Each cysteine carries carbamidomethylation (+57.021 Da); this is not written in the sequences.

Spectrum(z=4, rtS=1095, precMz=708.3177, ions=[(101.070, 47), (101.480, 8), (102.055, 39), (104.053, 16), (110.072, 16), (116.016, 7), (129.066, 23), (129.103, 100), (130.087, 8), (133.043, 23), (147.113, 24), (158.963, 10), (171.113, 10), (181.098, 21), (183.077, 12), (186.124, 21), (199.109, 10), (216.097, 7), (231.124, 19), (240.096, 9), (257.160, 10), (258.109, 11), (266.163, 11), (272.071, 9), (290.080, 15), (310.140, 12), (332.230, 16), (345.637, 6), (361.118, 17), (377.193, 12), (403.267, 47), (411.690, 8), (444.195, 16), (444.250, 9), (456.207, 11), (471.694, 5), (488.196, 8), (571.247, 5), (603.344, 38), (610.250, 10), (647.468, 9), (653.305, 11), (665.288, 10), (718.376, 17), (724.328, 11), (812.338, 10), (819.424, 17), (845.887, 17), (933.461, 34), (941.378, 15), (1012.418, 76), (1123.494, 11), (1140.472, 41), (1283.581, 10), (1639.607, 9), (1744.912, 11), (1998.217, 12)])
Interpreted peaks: 101.070: imm(Q), 102.055: imm(E), 104.053: imm(M), 110.072: imm(H), 129.066: internal AG, 129.103: y1-H2O, 130.087: y1-NH3, 133.043: imm(C(cam)), 147.113: y1, 171.113: internal PT-CO, 181.098: internal PT-H2O, 186.124: internal GK, 199.109: internal PT, 216.097: internal NT, 240.096: internal EQ-H2O, 257.160: internal AGK, 258.109: internal EQ, 266.163: b2, 272.071: internal EC-H2O, 290.080: internal EC, 332.230: y3, 361.118: internal CEA, 377.193: b3-H2O, 403.267: y4, 456.207: internal QPTE, 603.344: y6, 610.250: b10-H2O^2, 718.376: y7, 812.338: b6, 819.424: y8, 845.887: y16^2, 933.461: y9, 941.378: b7, 1012.418: b8, 1140.472: b9
Peptide candidates: {"KHEQECEAQPTEQNGMNTDAEAGKK": "99%"}
Modified residues: only the fixed ones | Theoretical neutral mass: 2829.2294 Da | Error: +4.3 ppm | Intensity explained: 79% | Cleavages seen: 12 of 24 | Protein match: Protein GrpE (grpE, A0AA87NVC7) | Protein positions: 8-32 | Order not fixed by the main ion series: K1-H2, E3-C6, P10-M16, A20-E21, G23-K24

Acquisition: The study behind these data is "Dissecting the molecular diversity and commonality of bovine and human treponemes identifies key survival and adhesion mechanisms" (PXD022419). Conditions of this sample: material: cell pellet. Proteolytic enzyme: trypsin. Spectra were acquired on Q Exactive.